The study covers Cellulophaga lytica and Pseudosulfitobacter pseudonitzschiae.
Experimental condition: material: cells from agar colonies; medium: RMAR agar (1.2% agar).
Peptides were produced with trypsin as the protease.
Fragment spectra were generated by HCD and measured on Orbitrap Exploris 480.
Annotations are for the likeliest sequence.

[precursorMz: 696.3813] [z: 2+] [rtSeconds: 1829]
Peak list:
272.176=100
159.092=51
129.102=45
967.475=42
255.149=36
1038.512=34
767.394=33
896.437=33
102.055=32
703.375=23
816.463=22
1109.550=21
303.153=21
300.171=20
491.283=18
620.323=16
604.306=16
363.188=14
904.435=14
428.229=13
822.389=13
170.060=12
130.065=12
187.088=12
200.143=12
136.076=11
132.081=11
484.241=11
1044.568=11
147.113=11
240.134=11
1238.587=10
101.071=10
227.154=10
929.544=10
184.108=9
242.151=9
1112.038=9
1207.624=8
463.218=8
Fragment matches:
ion	m/z
y1+	147.113
y6+	604.306
y7+	703.375
y8+	816.463
y9+	929.544
y10+	1044.568
y11+	1207.624
b4+	463.218
y1-H2O+	129.102
immonium Y	136.076
ID: LAYDLLVNNAGTK
Probability: 0.90
Modified residues: none; Chemical formula: C62H102N16O20; Calculated monoisotopic mass: 1390.7456 Da; Mass error: +1.7 ppm; Intensity explained: 20%; Protein match: 2,3-bisphosphoglycerate-independent phosphoglycerate mutase (gpmI, F0RAR1); Location: 198-210; Measured neutral mass: 1390.748 Da; Residues the ladder does not order: L1-A2, N8-T12